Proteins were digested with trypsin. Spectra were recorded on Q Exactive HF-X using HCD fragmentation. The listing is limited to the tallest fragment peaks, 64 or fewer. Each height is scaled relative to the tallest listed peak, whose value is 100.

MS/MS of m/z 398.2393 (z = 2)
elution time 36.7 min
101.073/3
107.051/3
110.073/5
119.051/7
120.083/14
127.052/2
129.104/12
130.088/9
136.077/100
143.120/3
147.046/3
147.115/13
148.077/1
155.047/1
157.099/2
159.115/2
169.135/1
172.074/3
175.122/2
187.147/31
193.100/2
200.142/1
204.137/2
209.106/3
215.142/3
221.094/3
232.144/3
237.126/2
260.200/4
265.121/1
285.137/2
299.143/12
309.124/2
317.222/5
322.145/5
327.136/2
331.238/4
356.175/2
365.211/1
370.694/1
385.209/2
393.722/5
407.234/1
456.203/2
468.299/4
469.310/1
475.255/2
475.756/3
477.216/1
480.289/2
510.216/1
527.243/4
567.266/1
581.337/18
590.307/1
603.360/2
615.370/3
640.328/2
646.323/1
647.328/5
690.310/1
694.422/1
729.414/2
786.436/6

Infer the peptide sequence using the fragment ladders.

Precursor at m/z 398.2393 and 2+, hence neutral mass 794.464 Da.

We read the y series from the C-terminus, starting from water plus a proton (19.018):
y1 147.115: +128.097 = K
y2 260.200: +113.085 = L/I
y3 317.222: +57.022 = G
y4 480.289: +163.067 = Y
y5 581.337: +101.048 = T
y6 694.422: +113.085 = L/I
From: last y ion; to: whole peptide (MH+); difference: 101.05 = T

Peptide: TITYGLK | calculated mass: 794.454 Da. Telling L from I takes more than these masses.

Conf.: secure
Ion assignments: y1-H2O 129.10, y1-NH3 130.09, imm Y 136.08, y1 147.12, a2 187.15, internal-YG-CO 193.10, b2 215.14, internal-YG 221.09, internal-TY-CO 237.13, y2 260.20, internal-TY 265.12, y3 317.22, internal-TYG 322.15, y4 480.29, y5 581.34, y6 694.42